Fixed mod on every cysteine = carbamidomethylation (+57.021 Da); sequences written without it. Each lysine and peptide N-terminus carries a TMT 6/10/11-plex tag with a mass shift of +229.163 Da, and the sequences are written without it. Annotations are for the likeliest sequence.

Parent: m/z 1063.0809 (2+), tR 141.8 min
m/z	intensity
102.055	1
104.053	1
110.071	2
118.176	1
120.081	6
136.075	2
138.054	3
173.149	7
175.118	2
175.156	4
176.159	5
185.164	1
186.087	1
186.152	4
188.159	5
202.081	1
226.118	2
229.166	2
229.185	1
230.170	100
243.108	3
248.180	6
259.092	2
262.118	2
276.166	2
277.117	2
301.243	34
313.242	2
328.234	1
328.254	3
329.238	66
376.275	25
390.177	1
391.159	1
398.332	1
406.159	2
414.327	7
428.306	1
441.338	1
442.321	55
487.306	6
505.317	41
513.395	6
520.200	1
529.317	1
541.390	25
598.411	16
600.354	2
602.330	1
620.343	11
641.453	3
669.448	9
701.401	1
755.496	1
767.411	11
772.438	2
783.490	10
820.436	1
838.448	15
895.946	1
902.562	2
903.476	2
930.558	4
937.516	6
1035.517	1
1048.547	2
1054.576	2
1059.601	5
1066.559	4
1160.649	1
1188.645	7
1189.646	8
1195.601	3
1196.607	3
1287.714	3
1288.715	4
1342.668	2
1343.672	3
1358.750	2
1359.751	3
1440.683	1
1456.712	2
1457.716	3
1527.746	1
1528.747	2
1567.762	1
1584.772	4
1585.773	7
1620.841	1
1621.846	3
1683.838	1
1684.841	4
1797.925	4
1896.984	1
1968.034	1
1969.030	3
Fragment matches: 102.055 Imm-E, 120.081 Imm-F, 186.087 internal AN, 230.170 intact tag, 243.108 internal GAN, 259.092 internal EE, 262.118 internal NF, 277.117 internal FE, 301.243 a1+, 329.238 b1+, 376.275 y1+, 390.177 internal GANF, 391.159 internal NFE, 406.159 internal FEE, 414.327 a2+, 442.321 b2+, 487.306 y2-H2O+, 505.317 y2+, 513.395 a3+, 520.200 internal NFEE, 541.390 b3+, 598.411 b4+, 602.330 y3-H2O+, 620.343 y3+, 641.453 a5+, 669.448 b5+, 755.496 a6+, 767.411 y4+, 783.490 b6+, 820.436 y5-H2O+, 838.448 y5+, 902.562 a7+, 930.558 b7+, 937.516 y6+, 1048.547 y7-H2O+, 1054.576 p-NH3++, 1059.601 b8+, 1066.559 y7+, 1160.649 a9+, 1188.645 b9+, 1189.646 b9+ M+1, 1195.601 y8+, 1196.607 y8+ M+1, 1287.714 b10+, 1288.715 b10+ M+1, 1342.668 y9+, 1343.672 y9+ M+1, 1358.750 b11+, 1359.751 b11+ M+1, 1456.712 y10+, 1457.716 y10+ M+1, 1527.746 y11+, 1528.747 y11+ M+1, 1584.772 y12+, 1620.841 b13+, 1683.838 y13+
Assignment: VLVGANFEEVAFDEK
Assignment confidence: almost certain
Modified residues: only the fixed ones
Theoretical neutral mass: 2124.1509 Da
Intensity explained: 85%
Backbone bonds with an ion: 14 of 14
Source protein: Protein disulfide-isomerase (P4hb, P09103)
Protein positions: 373-387
Order not shown by the fragments: none

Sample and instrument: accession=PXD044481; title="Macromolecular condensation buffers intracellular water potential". This sample is of Mus musculus origin. Sample conditions: material: primary lung fibroblasts; tmt channels: control, hypoosmotic, hyperosmotic, low temperature, high temperature (duplicates) mixed in one run. Proteins were cut into peptides with trypsin. Note that the data were acquired on Q Exactive with HCD fragmentation.